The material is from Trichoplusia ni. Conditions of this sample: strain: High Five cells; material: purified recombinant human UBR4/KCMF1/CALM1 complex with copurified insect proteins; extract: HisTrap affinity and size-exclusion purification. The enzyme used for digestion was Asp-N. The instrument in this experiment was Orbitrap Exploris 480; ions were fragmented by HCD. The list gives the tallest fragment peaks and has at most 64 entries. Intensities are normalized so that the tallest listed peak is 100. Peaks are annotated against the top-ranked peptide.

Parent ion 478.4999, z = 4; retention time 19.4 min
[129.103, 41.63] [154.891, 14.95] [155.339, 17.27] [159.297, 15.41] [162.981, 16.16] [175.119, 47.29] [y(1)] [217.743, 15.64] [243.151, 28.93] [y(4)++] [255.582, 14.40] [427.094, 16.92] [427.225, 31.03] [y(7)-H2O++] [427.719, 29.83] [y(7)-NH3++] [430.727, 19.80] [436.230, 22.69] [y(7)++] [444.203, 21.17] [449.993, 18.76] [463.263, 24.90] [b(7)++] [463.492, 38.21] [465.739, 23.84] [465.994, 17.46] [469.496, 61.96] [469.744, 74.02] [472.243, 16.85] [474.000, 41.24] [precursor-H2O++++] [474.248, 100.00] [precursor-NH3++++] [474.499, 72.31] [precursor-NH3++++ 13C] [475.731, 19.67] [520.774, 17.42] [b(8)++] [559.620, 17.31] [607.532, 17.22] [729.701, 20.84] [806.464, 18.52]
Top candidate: DRFPPRRDDRDGPRR
Certainty: 0.90
Other candidates: n/a
Modifications: none; Molecular formula: C78H127N33O24; Calculated monoisotopic mass: 1909.9732 Da; Mass error: -1.4 ppm; Explained intensity: 44%; Cleavages seen: 4 of 14; Observed mass: 1909.970 Da